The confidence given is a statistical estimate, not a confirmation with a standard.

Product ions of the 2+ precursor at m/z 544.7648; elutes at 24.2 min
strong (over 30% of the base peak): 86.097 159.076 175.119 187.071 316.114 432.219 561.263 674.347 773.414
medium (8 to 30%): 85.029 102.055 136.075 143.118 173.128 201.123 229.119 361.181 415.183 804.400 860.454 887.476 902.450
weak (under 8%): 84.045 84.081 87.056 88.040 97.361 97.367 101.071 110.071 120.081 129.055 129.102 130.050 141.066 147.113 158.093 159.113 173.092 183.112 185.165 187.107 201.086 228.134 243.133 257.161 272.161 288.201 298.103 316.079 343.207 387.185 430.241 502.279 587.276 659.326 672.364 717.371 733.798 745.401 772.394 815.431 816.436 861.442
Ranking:
* DAEVIEAADR	high, 99%
Modified residues: none
Elemental formula: C44H73N13O19
Calculated mass: 1087.5146 Da
Precursor mass error: +0.4 ppm
Bonds covered: 7 of 9
Stretches of unproven order: D1-A2, A8-D9
Identified fragments: 84.05 [imm. E-H2O], 86.10 [imm. L/I], 88.04 [a1], 102.06 [imm. E], 158.09 [y1-NH3], 159.08 [a2], 173.09 [internal AE-CO], 175.12 [y1], 187.07 [b2], 201.09 [internal AE], 201.12 [internal EV-CO], 229.12 [internal EV], 243.13 [internal IE], 298.10 [b3-H2O], 316.11 [b3], 361.18 [y3], 387.19 [a4], 415.18 [b4], 432.22 [y4], 561.26 [y5], 674.35 [y6], 773.41 [y7], 902.45 [y8]

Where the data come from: Species sampled: Paracoccus denitrificans SD1. Sample conditions: material: cells. Digestion protease: trypsin. Instrument and fragmentation method: Orbitrap Exploris 480, HCD.